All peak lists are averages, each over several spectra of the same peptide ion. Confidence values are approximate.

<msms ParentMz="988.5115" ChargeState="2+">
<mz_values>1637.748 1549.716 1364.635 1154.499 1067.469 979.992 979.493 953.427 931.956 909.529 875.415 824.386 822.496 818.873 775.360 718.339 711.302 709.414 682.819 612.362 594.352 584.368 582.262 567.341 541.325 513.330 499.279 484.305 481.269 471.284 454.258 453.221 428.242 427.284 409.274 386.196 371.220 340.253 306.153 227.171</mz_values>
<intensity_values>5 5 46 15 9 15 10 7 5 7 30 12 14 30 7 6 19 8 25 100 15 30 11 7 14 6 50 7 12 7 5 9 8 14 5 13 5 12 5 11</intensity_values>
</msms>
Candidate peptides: {"LLISGGAPLSNEIEEFMR": "high, 99%"}
Calculated mass: 1975.0085 Da; Share of listed intensity explained: 83%; Backbone bonds with an ion: 16 of 17; Order not shown by the fragments: M17-R18
Assigned peaks: b2 227.171, y2 306.153, b3 340.253, internal LISG 371.220, b4-H2O 409.274, b4 427.284, y3 453.221, b5 484.305, a6 513.330, b6 541.325, y4 582.262, a7 584.368, b7-H2O 594.352, b7 612.362, y11(2+) 682.819, b8 709.414, y5 711.302, y12(2+) 718.339, y14(2+) 775.360, y15(2+) 818.873, b9 822.496, y6 824.386, y16(2+) 875.415, b10 909.529, y17(2+) 931.956, y7 953.427, precursor-H2O(2+) 979.493, precursor-NH3(2+) 979.992, y8 1067.469, y9 1154.499, y11 1364.635, y14 1549.716

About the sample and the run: Sample origin: Zea mays. For these spectra the fragmentation method was CID.